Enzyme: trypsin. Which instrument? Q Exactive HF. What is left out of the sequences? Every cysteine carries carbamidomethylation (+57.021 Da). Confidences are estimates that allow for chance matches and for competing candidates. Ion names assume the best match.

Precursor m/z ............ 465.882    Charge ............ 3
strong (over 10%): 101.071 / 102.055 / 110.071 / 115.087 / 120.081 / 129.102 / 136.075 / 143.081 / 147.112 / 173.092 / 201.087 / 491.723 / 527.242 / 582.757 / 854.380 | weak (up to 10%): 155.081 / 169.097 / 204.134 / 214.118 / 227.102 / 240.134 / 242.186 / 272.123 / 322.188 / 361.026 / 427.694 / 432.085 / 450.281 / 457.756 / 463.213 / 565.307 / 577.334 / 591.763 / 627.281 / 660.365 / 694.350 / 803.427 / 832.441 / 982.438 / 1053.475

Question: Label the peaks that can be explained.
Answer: 102.06 = imm(E); 115.09 = a2; 120.08 = imm(F); 143.08 = b2; 173.09 = int AE-28; 201.09 = int AE; 214.12 = b3; 272.12 = int AAE; 322.19 = y2; 427.69 = y6^2+; 450.28 = y3; 463.21 = y7^2+; 491.72 = y8^2+; 527.24 = y9^2+; 565.31 = y4; 582.76 = y10-18^2+; 591.76 = y10^2+; 627.28 = y11^2+; 694.35 = y5; 854.38 = y6; 982.44 = y8; 1053.48 = y9

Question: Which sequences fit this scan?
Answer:
  AAAEAGACEDKFR, probability 0.99

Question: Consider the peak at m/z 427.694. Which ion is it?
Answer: What appears at m/z 427.694 is y6^2+, namely the last 6 residues (CEDKFR), charge 2+.

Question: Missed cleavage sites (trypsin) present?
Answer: Yes: after K11 (1 in all).

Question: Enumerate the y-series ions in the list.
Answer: y2, y3, y4, y5, y6, y7, y8, y9, y10 and y11.